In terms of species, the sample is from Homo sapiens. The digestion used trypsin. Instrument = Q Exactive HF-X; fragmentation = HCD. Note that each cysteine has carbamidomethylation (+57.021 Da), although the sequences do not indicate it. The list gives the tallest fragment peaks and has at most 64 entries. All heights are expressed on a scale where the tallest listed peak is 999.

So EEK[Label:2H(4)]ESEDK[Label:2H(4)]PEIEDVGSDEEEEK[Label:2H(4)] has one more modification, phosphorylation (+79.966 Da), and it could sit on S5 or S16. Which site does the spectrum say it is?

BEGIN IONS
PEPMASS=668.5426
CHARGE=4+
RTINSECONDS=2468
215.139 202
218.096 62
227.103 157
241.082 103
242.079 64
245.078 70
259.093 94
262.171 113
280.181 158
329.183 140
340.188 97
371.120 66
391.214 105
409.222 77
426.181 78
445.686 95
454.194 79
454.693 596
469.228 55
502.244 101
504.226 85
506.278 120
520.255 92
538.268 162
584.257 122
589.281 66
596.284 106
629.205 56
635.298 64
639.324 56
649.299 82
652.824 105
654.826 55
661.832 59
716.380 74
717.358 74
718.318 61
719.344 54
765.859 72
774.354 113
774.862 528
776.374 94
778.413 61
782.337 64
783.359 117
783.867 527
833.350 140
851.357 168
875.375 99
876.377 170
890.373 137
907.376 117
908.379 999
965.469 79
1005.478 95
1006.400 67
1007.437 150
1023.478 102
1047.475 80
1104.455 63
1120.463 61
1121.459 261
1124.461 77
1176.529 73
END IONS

The modification sits at S16, so the peptide is EEK[Label:2H(4)]ESEDK[Label:2H(4)]PEIEDVGS[Phospho]DEEEEK[Label:2H(4)]. b11++ at 661.832 and b13++ at 783.867 will fit S16 but will not fit S5.

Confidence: 99%
Peak assignments:
227.103 int PE
241.082 b2-H2O
245.078 int ED
259.093 b2
262.171 y2-H2O
280.181 y2
340.188 int PEI
391.214 b3
409.222 y3
426.181 b7++
454.693 y8-H3PO4++
469.228 int PEIE
502.244 b4-H2O
504.226 y9-H3PO4++
520.255 b4
538.268 y4
584.257 int PEIED
589.281 b5-H2O
596.284 b10-H2O++
649.299 y5-H2O
652.824 b11-H2O++
661.832 b11++
718.318 b6-H2O
774.862 b13-H2O++
782.337 y6
783.867 b13++
833.350 b7-H2O
851.357 b7
908.379 y8-H3PO4
965.469 b8-H2O